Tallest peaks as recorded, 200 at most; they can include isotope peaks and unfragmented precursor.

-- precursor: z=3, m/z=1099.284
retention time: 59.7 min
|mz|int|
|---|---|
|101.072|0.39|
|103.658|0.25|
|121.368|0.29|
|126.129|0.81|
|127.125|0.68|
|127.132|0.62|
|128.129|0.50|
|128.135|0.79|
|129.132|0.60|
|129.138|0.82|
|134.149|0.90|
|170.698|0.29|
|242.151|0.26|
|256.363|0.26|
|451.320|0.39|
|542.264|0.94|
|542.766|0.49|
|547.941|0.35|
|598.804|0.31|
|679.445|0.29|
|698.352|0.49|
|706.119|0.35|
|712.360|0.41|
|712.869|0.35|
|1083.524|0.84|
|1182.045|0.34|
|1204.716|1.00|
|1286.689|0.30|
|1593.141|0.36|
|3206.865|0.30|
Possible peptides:
1. [TMTpro]-MFDQQEIQVLISGAQVPVSLEDLK[TMTpro] (confidence 0.60)
Measured neutral mass: 3294.830 Da
Ions assigned: imm Q 101.07 | tag reporter 126.13 | tag reporter 127.13 | tag reporter 127.13 | tag reporter 128.13 | tag reporter 128.14 | tag reporter 129.13 | tag reporter 129.14 | tag reporter 134.15 | y1 451.32 | b3 698.35 | b6 1083.52 | y8 1204.72

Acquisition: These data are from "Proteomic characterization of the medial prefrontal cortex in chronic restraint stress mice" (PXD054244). The specimen is from Mus musculus. Recorded for this sample: material: medial prefrontal cortex. Proteolysis was carried out with trypsin. Acquisition instrument: Orbitrap Fusion Lumos.